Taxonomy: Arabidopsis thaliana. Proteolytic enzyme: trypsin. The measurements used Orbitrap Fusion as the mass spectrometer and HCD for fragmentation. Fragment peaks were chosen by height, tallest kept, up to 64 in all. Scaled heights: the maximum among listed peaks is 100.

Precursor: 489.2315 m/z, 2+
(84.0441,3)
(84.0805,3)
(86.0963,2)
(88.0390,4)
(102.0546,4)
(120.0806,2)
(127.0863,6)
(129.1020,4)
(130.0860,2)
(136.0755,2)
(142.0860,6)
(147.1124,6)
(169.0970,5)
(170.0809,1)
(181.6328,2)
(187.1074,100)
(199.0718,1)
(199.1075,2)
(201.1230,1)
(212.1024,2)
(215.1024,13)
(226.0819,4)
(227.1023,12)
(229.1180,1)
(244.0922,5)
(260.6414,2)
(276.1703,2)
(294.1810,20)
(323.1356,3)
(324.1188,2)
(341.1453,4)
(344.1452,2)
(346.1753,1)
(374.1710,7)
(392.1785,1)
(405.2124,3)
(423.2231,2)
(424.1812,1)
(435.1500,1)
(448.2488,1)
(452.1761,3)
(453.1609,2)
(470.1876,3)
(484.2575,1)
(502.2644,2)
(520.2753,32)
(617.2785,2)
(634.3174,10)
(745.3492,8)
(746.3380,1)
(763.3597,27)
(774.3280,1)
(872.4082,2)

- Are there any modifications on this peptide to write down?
  No modification to report.

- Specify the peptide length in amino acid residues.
  Its length is 8 residues.

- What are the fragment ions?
  y_1 +K	147.11
y_2 +F	294.18
y_3 +E	423.22
y_4 +P	520.28
y_4^2+	260.64
y_5 +N	634.32
y_6 +E	763.36
b_2 +DV	215.10
b_3 +E	344.15
y_1-H2O	129.10
y_1-NH3	130.09
y_2-H2O	276.17
y_3-H2O	405.21
y_4-H2O	502.26
y_6-H2O	745.35
y_6-NH3	746.34
a_1	88.04
a_2	187.11
int(PE-CO)	199.11
int(VE-CO)	201.12
int(NP)	212.10
int(EN-H2O)	226.08
int(PE)	227.10
int(VE)	229.12
int(EN)	244.09
int(ENP-H2O)	323.14
int(ENP)	341.15
int(PEF)	374.17
int(ENPE)	470.19
Imm-E-H2O	84.04
Imm-K-NH3	84.08
Imm-E	102.05
Imm-F	120.08

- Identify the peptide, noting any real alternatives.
  #1 DVENPEFK - 99%

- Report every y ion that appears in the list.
  y1, y2, y3, y4, y5 and y6.